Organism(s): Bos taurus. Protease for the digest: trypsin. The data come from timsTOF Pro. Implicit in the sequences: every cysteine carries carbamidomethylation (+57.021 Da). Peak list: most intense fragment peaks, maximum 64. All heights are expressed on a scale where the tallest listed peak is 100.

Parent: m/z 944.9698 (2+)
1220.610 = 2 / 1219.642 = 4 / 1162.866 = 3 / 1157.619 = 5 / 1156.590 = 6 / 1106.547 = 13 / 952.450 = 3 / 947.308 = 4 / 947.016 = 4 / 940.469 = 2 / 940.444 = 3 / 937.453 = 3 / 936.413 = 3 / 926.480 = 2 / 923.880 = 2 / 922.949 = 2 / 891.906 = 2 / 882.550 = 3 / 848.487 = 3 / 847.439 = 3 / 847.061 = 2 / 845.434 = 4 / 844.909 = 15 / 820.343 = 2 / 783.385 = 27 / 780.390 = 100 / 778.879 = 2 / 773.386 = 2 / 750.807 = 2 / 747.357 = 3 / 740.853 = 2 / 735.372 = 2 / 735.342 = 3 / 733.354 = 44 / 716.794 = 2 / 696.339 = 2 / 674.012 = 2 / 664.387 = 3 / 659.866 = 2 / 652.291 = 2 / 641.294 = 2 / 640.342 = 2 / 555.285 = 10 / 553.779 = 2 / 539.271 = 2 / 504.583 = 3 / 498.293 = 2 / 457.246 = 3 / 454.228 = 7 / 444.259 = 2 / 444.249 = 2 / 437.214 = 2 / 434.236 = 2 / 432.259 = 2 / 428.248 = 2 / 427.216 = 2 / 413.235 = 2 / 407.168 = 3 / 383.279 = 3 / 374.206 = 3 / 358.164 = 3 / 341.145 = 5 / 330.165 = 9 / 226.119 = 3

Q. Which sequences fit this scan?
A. SLEPGADLPYLPSDWTK - 0.99

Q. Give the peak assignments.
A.
mz,ion
780.390,y(14)++
733.354,y(6)
783.385,b(8)
844.909,y(15)++
1106.547,y(9)
555.285,b(6)
330.165,b(3)
454.228,int(PGADL)
1156.590,b(11)
341.145,int(PGAD)
1219.642,y(10)
374.206,int(LPY)
226.119,int(PGA)
652.291,b(7)-H2O
553.779,y(9)++
434.236,y(3)
427.216,b(4)

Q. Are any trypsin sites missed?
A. No missed sites.

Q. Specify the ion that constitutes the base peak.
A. m/z 780.390 represents y(14)++, namely the last 14 residues (PGADLPYLPSDWTK), charge 2+.